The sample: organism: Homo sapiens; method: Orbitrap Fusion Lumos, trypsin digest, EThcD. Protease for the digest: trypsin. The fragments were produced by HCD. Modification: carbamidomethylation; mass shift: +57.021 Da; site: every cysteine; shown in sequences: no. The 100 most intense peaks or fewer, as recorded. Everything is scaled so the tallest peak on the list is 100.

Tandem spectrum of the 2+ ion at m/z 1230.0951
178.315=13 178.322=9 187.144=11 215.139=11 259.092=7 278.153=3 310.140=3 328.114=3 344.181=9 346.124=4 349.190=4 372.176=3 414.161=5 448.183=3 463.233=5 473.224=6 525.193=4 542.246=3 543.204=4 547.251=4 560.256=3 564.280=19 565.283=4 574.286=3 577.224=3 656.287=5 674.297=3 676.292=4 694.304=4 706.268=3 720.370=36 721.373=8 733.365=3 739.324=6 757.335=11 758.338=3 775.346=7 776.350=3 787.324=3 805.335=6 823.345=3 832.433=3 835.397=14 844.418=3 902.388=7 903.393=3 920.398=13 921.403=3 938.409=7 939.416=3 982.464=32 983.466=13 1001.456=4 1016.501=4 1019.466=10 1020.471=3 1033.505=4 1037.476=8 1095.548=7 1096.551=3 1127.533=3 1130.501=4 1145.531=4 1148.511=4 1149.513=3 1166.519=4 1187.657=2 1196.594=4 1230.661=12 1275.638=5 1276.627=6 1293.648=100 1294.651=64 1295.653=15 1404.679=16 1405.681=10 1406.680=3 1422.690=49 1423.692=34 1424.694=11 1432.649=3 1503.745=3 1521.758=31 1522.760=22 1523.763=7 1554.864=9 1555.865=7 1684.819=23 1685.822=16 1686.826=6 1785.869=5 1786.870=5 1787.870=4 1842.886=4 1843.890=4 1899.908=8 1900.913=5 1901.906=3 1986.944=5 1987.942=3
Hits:
- TLEESGGTYVEPTIFDGVTNAMK (0.90)
Mods: none; Formula: C107H167N25O39S; Precursor mass error: +7.4 ppm; Matched intensity: 84%; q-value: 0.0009; Neutral mass: 2458.176 Da; Order taken from the database: T1-L2, G17-V18, M22-K23
Ion assignments: 278.153 = y2, 349.190 = y3, 463.233 = y4, 564.280 = y5, 720.370 = y7, 835.397 = y8, 982.464 = y9, 1095.548 = y10, 1196.594 = y11, 1293.648 = y12, 1422.690 = y13, 1521.758 = y14, 1684.819 = y15, 1785.869 = y16, 1842.886 = y17, 1899.908 = y18, 1986.944 = y19, 215.139 = b2, 344.181 = b3, 473.224 = b4, 560.256 = b5, 674.297 = b7, 775.346 = b8, 938.409 = b9, 1037.476 = b10, 1166.519 = b11, 547.251 = y5-NH3, 1275.638 = y12-H2O, 1276.627 = y12-NH3, 1404.679 = y13-H2O, 1503.745 = y14-H2O, 542.246 = b5-H2O, 656.287 = b7-H2O, 757.335 = b8-H2O, 920.398 = b9-H2O, 1019.466 = b10-H2O, 1148.511 = b11-H2O, 187.144 = a2, 259.092 = int. EE, 328.114 = int. EES-H2O, 346.124 = int. EES, 372.176 = int. LEE, 574.286 = int. PTIFD, 565.283 = y5 M+1, 721.373 = y7 M+1, 758.338 = b8-H2O M+1, 776.350 = b8 M+1, 921.403 = b9-H2O M+1, 939.416 = b9 M+1, 983.466 = y9 M+1, 1020.471 = b10-H2O M+1, 1096.551 = y10 M+1, 1149.513 = b11-H2O M+1, 1294.651 = y12 M+1, 1295.653 = y12 M+2, 1405.681 = y13-H2O M+1, 1406.680 = y13-H2O M+2, 1423.692 = y13 M+1, 1424.694 = y13 M+2, 1522.760 = y14 M+1, 1523.763 = y14 M+2, 1685.822 = y15 M+1, 1686.826 = y15 M+2, 1786.870 = y16 M+1, 1787.870 = y16 M+2, 1843.890 = y17 M+1, 1900.913 = y18 M+1, 1901.906 = y18 M+2, 1987.942 = y19 M+1